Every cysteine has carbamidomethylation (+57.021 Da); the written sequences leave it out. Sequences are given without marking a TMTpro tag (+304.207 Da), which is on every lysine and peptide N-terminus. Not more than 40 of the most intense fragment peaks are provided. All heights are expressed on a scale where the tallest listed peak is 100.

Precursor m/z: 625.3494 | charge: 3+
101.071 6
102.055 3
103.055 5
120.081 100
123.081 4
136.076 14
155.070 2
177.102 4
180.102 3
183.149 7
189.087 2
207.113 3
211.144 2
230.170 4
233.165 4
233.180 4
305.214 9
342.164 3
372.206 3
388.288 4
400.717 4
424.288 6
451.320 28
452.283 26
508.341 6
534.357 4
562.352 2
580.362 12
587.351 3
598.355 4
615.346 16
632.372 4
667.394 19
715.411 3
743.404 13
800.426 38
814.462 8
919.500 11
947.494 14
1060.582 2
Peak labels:
101.071	immonium Q
102.055	immonium E
120.081	immonium F
136.076	immonium Y
305.214	intact tag
424.288	a1
451.320	y1
452.283	b1
562.352	y2-H2O
580.362	y2
587.351	a2
615.346	b2
667.394	y3
715.411	a3
743.404	b3
800.426	b4
814.462	y4
919.500	a5
947.494	b5
1060.582	b6
What it could be:
1. FYQGFLFSEK (secure, 99%)
Mods: only the fixed ones
Formula: C79[13C]14H134N14[15N]4O22
Theoretical neutral mass: 1873.0271 Da
Bonds covered: 9 of 9
Protein: DNA-dependent protein kinase catalytic subunit (PRKDC, P78527)
Residues: 1961-1970

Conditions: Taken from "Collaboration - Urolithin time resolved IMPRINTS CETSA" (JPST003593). The sample was prepared from Homo sapiens. The sample: strain: HEK293; material: cells; fraction: 2. The protease used was trypsin. The spectra come from Q Exactive, and fragmentation was by HCD.